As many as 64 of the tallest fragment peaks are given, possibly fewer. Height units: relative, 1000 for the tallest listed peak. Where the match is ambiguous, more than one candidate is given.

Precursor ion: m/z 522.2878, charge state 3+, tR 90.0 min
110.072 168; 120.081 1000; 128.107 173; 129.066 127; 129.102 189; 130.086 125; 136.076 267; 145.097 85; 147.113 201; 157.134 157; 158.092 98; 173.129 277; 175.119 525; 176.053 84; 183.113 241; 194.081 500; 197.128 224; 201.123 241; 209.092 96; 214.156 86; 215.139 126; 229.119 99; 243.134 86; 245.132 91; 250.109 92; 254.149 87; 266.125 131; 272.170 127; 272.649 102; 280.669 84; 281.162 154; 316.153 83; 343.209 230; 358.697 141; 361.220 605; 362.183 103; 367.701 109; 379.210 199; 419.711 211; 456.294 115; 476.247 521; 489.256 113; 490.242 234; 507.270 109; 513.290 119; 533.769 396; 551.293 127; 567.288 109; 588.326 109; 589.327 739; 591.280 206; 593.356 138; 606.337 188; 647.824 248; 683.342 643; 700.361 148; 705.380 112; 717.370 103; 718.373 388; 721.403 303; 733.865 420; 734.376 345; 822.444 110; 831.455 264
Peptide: QLHQVQLELDSVR 99%
Modifications: none | Monoisotopic mass: 1563.8369 Da | Error: +3.0 ppm | Intensity explained: 38% | Backbone bonds with an ion: 9 of 12 | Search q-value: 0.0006 | Precursor neutral mass: 1563.842 Da | Order taken from the database: Q1-H3, S11-V12
Peak identities:
589.327 y5+
361.220 y3+
175.119 y1+
476.247 y4+
718.373 y6+
831.455 y7+
490.242 b4-NH3+
343.209 y3-H2O+
379.210 b3+
606.337 b5+
110.072 immonium H
700.361 y6-H2O+
358.697 b6-H2O++
489.256 b4-H2O+
588.326 b5-H2O+
507.270 b4+
367.701 b6++
362.183 b3-NH3+
717.370 b6-NH3+
158.092 y1-NH3+
245.132 b4-H2O++
214.156 a2+
316.153 LDS internal

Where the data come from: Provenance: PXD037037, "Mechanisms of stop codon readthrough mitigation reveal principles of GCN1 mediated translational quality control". Species listed for the study: Caenorhabditis elegans and Homo sapiens. The enzyme used for digestion was trypsin. MS/MS on Q Exactive HF, fragmentation by HCD.